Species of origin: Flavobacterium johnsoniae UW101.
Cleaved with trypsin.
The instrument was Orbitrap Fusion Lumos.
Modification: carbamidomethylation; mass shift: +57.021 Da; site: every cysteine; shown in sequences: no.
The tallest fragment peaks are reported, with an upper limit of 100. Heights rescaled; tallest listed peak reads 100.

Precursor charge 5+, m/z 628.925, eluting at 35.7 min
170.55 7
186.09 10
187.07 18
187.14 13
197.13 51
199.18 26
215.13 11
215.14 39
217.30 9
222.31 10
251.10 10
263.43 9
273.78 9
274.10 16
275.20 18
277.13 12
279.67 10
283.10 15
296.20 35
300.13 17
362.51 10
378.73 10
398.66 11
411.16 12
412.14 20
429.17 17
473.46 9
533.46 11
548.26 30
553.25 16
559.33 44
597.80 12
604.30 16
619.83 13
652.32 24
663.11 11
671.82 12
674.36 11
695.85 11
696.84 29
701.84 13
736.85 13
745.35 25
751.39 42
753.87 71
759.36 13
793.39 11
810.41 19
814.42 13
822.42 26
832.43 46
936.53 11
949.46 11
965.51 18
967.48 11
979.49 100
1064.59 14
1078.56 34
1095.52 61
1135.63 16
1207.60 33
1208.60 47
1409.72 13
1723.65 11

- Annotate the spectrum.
  - y2+ +KK, 275.20
- y4+ +HF, 559.33
- y5+ +D, 674.36
- y7+ +SA, 832.43
- y8+ +F, 979.49
- y9+ +V, 1078.56
- y10+ +E, 1207.60
- y10++, 604.30
- y12++ +GQ, 696.84
- y13++ +N, 753.87
- y14++ +I, 810.41
- b2+ +LT, 215.14
- b9+, 965.51
- b10+ +V, 1064.59
- b11+ +A, 1135.63
- y7-H2O+, 814.42
- y13-NH3++, 745.35
- b2-H2O+, 197.13
- b3-H2O+, 296.20
- b14-H2O++, 695.85
- a2+, 187.14
- int GQ, 186.09
- int GE, 187.07
- int SGE, 274.10
- int NGQ, 300.13
- int SADH, 411.16
- int NGQE, 429.17
- int PGNHF, 553.25
- int PGNHFV, 652.32
- y10+ M+1, 1208.60

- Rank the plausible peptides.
  * LTVPGNHFVVASGELINGQEVFSADHFKK (high)